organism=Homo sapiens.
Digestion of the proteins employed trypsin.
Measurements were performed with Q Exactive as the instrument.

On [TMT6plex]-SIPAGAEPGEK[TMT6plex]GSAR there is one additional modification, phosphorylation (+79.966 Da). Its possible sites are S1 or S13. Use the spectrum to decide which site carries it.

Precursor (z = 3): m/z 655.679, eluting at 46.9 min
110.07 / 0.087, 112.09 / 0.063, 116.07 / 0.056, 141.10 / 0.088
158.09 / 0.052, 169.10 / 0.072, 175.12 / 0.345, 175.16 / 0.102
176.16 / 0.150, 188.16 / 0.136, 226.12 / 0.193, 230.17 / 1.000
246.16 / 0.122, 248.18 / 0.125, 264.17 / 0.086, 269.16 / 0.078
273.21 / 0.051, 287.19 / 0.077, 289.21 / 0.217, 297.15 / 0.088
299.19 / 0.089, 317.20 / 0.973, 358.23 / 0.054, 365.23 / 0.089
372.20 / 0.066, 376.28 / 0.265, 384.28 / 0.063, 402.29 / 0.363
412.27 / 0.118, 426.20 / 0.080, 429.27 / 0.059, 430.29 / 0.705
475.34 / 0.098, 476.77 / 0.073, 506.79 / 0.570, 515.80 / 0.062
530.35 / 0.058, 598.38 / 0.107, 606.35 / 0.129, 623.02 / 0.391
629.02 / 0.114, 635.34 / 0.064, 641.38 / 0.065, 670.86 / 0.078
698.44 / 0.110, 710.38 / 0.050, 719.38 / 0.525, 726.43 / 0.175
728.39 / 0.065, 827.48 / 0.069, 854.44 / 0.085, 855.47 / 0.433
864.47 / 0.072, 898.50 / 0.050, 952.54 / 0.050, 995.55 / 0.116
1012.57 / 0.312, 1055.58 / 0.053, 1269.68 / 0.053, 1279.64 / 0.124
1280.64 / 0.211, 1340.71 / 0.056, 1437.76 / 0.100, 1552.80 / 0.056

Agreement with b1 at 317.20, b2 at 430.29 and b6 at 726.43 is found for S13 but not for S1. The modification is placed on S13, which gives [TMT6plex]-SIPAGAEPGEK[TMT6plex]GS[Phospho]AR.

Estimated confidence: 99%
Marked peaks: {"Imm-R-NH3": 112.09, "int. PA-CO": 141.10, "y1-NH3": 158.09, "int. PA": 169.10, "y1": 175.12, "int. PAG": 226.12, "intact tag": 230.17, "y2": 246.16, "a1": 289.21, "int. PAGA": 297.15, "b1": 317.20, "y5-H3PO4²⁺": 365.23, "y4-H3PO4": 372.20, "a2": 402.29, "b2-H2O": 412.27, "int. PAGAE": 426.20, "b2": 430.29, "y8-H3PO4²⁺": 506.79, "b4": 598.38, "p-H3PO4³⁺": 623.02, "y11-H3PO4²⁺": 635.34, "int. PGEK[TMT6plex]": 641.38, "y12-H3PO4²⁺": 670.86, "a6": 698.44, "y13-H3PO4²⁺": 719.38, "b6": 726.43, "y8-H3PO4": 1012.57, "y11-H3PO4": 1269.68, "y12-H3PO4": 1340.71, "y13-H3PO4": 1437.76}